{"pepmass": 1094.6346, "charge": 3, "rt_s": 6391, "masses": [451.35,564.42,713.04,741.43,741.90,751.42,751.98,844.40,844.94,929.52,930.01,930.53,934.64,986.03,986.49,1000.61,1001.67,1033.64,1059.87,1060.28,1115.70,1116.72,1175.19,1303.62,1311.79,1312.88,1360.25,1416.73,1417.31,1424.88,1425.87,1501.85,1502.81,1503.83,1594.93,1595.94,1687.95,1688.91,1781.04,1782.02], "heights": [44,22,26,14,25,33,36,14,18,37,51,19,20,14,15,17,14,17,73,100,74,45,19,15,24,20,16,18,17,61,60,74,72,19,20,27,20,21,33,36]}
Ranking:
* [TMTpro]-LVQIELDPVIGLGEPDQQVQELLK[TMTpro]	strong
Modified residues: a TMTpro tag on the N-terminus and a TMTpro tag on K24 | Molecular formula: C136[13C]14H251N31[15N]4O45 | Theoretical neutral mass: 3280.8779 Da | Explained intensity: 68% | Backbone bonds with an ion: 11 of 23 | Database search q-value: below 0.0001 | Taxon: Streptomyces formicae | Order not fixed by the main ion series: L1-L6, P8-V9, G11-L12, G13-E14, P15-Q18, Q20-E21
Fragment assignments: 1115.70 is b7, 1501.85 is y10, 1502.81 is y10 isotope, 1424.88 is b10, 1425.87 is b10 isotope, 930.01 is y14^2+, 1116.72 is b7 isotope, 451.35 is y1, 1782.02 is b14 isotope, 1781.04 is b14, 751.42 is y10^2+, 713.04 is b10^2+, 1311.79 is b9, 564.42 is y2, 1688.91 is y12 isotope, 1687.95 is y12, 1594.93 is b12, 934.64 is y5, 1312.88 is b9 isotope, 844.94 is y12^2+, 1416.73 is b23^2+, 1000.61 is b6, 1033.64 is y6, 986.49 is y15^2+, 1303.62 is b21^2+, 741.43 is b4-17 or b11^2+, 1001.67 is b6 isotope

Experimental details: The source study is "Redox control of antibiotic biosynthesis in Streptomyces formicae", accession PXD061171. Organism(s): Streptomyces formicae. Recorded for this sample: material: whole-cell biomass; medium: SFM agar; time: 5 days growth. The digesting enzyme was trypsin. The instrument in this experiment was Orbitrap Eclipse; ions were fragmented by CID. MS2 resolution: low (0.5 m/z tolerance).